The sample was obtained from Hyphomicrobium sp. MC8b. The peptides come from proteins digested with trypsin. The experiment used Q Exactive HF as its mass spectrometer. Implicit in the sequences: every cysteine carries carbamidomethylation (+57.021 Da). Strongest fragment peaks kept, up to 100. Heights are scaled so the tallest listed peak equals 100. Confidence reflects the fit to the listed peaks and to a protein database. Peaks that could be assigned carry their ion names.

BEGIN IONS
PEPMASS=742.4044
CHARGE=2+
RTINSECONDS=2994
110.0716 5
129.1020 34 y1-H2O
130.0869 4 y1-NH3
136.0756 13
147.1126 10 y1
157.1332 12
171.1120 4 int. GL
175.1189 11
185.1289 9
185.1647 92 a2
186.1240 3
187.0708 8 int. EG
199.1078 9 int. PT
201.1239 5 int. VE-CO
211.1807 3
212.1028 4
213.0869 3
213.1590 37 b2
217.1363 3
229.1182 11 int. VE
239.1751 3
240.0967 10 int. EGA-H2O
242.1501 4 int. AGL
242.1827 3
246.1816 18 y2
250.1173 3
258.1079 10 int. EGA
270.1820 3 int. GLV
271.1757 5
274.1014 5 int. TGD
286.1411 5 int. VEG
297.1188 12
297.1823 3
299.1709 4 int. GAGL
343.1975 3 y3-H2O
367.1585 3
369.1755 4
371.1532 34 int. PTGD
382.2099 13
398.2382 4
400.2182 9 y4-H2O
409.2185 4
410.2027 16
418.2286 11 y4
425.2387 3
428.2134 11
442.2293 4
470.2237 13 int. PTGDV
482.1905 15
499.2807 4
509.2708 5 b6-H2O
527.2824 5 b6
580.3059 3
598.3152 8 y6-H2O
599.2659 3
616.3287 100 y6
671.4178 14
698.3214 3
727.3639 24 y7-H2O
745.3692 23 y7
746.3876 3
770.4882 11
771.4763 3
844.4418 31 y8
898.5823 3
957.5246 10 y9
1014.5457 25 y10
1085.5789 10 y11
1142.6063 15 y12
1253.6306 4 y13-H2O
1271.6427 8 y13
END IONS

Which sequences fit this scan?
LVEGAGLVEPTGDVK (near certain, 99%)